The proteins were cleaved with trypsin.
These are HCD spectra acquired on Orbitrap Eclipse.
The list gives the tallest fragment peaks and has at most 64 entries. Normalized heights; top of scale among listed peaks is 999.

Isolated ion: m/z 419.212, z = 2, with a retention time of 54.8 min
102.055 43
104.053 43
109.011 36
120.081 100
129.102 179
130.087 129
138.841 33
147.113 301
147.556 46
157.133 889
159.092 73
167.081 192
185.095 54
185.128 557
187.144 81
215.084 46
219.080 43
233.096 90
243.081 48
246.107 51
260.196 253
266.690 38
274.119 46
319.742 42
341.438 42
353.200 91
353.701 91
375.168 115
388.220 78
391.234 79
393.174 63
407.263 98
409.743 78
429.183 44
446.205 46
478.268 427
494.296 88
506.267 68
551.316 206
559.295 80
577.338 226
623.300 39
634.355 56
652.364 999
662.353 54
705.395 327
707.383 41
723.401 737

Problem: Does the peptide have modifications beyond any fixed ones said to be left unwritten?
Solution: Nope.

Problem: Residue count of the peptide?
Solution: Residue count: 7.

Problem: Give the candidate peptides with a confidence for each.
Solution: EMVSMLK 0.98

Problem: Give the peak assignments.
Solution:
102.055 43 a1
104.053 43 M immonium
109.011 36 n/a
120.081 100 n/a
129.102 179 y1-18
130.087 129 y1-17
138.841 33 n/a
147.113 301 y1
147.556 46 n/a
157.133 889 n/a
159.092 73 n/a
167.081 192 n/a
185.095 54 n/a
185.128 557 n/a
187.144 81 n/a
215.084 46 n/a
219.080 43 n/a
233.096 90 a2
243.081 48 b2-18
246.107 51 n/a
260.196 253 y2
266.690 38 n/a
274.119 46 n/a
319.742 42 n/a
341.438 42 n/a
353.200 91 n/a
353.701 91 n/a
375.168 115 n/a
388.220 78 n/a
391.234 79 y3
393.174 63 n/a
407.263 98 n/a
409.743 78 n/a
429.183 44 b4-18
446.205 46 n/a
478.268 427 y4
494.296 88 n/a
506.267 68 n/a
551.316 206 n/a
559.295 80 n/a
577.338 226 y5
623.300 39 n/a
634.355 56 n/a
652.364 999 n/a
662.353 54 n/a
705.395 327 n/a
707.383 41 n/a
723.401 737 n/a

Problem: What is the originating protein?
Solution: 6-phosphogluconate dehydrogenase, decarboxylating (Pgd, A0A8C2LHM0), residues 60 to 66; number of other genes with the same peptide: 1.

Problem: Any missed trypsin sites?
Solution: There are none.